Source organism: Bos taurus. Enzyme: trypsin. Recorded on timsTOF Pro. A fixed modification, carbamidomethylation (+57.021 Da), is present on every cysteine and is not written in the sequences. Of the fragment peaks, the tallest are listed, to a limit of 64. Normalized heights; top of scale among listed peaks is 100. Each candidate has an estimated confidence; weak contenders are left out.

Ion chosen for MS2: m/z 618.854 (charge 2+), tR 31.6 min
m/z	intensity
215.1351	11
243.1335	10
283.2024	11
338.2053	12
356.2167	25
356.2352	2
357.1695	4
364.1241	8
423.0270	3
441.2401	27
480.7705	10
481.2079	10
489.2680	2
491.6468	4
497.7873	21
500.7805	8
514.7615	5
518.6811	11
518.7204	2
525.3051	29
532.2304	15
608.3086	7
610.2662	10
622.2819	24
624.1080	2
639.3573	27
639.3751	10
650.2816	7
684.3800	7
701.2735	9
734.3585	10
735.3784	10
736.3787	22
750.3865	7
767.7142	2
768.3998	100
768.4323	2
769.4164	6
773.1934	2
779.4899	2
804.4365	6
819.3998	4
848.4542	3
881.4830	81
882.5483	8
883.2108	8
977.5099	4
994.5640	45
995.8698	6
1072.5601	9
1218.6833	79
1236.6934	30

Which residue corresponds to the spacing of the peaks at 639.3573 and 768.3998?
Difference 129.0425, in line with glutamate (E) (residue mass 129.0426).

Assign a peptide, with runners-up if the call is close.
* ELLIENHQLK (90%)

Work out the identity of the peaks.
639.36: y(5)
768.40: y(6)
881.48: y(7)
441.24: y(7) 2+
994.56: y(8)
497.79: y(8) 2+
243.13: b(2)
356.22: b(3)
977.51: b(8)
750.39: y(6)-H2O
489.27: y(8)-NH3 2+
338.21: b(3)-H2O
215.14: a(2)
1236.69: precursor

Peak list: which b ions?
b2, b3 and b8.